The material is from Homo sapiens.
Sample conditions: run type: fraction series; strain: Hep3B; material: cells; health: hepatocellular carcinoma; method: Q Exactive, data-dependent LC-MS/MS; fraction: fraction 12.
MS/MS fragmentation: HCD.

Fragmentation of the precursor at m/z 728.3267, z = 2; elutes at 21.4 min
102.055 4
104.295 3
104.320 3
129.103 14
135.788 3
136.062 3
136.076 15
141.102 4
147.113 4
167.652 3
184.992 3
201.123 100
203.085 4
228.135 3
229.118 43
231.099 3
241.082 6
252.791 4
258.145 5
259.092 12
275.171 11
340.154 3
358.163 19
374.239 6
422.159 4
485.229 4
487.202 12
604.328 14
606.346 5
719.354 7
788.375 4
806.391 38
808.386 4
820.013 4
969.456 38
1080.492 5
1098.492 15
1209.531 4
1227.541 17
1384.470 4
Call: DIEEYSDTEVQK, probability 0.99
Molecular formula: C61H94N14O27
Precursor error: -1.7 ppm
From protein: Thiopurine S-methyltransferase (TPMT, P51580)
Measured neutral mass: 1454.639 Da
Peak identities: 147.11 (y1); 275.17 (y2); 374.24 (y3); 604.33 (y5); 719.35 (y6); 806.39 (y7); 969.46 (y8); 485.23 (y8^2+); 1098.49 (y9); 1227.54 (y10); 229.12 (b2); 358.16 (b3); 487.20 (b4); 129.10 (y1-18); 258.15 (y2-17); 788.38 (y7-18); 1080.49 (y9-18); 1209.53 (y10-18); 340.15 (b3-18); 201.12 (a2); 228.14 (internal VQ); 231.10 (internal TE); 241.08 (internal EE-18); 259.09 (internal EE); 102.06 (imm. E); 136.08 (imm. Y)